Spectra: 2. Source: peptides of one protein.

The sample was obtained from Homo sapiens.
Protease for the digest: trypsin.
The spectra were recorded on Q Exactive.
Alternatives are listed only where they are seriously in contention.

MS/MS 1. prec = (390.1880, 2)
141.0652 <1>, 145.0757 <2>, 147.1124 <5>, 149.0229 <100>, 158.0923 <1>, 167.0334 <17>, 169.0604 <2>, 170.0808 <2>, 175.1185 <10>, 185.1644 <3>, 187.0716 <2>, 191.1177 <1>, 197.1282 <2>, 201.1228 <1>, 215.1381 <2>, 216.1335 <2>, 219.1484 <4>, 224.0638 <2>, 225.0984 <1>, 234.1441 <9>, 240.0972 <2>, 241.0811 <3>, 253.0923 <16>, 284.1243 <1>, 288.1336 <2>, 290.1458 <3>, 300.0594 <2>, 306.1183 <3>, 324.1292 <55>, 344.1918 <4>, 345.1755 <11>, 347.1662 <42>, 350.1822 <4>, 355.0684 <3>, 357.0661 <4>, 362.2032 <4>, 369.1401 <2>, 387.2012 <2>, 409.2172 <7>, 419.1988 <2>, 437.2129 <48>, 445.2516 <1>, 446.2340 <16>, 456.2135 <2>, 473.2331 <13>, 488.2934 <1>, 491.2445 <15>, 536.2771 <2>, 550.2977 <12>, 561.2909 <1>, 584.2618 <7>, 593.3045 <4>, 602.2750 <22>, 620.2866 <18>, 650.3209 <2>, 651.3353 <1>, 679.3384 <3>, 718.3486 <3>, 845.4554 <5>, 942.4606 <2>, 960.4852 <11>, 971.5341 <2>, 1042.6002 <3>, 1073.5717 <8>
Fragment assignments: {"y1 +R": 175.12, "y2 +N(+0.98)": 290.15, "y3 +G": 347.17, "y4 +V": 446.23, "y5 +F": 593.30, "y6 +G": 650.32, "b2 +EG": 187.07, "y1-NH3": 158.09, "b2-H2O": 169.06}
Peptide: EGFVGN(+0.98)R
Match probability: 99%
Runners-up: nothing close

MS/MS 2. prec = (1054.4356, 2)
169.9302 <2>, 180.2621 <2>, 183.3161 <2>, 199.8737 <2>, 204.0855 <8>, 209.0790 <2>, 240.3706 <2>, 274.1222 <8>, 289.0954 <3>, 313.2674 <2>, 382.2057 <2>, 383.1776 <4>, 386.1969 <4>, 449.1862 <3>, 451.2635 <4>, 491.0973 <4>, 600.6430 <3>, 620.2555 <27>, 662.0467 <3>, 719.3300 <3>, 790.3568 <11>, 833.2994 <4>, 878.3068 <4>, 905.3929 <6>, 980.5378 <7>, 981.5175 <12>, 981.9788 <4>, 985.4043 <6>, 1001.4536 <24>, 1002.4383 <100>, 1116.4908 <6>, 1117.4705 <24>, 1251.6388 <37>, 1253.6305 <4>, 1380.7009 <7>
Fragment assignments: {"y3 +C(+57.02)NR": 449.19, "y5 +GN": 620.26, "y6 +V": 719.33, "y7 +A": 790.36, "y8 +N(+0.98)": 905.39, "y9 +P": 1002.44, "y10 +D": 1117.47, "b2 +LC(+57.02)": 274.12, "b7": 878.31, "y9-NH3": 985.40, "internal-C(+57.02)Q": 289.10}
Peptide: LC(+57.02)QC(+57.02)SDNIDPN(+0.98)AVGNC(+57.02)NR
Match probability: 98%
Runners-up: nothing close

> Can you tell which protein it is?
Laminin subunit gamma-1 (LAMC1, P11047).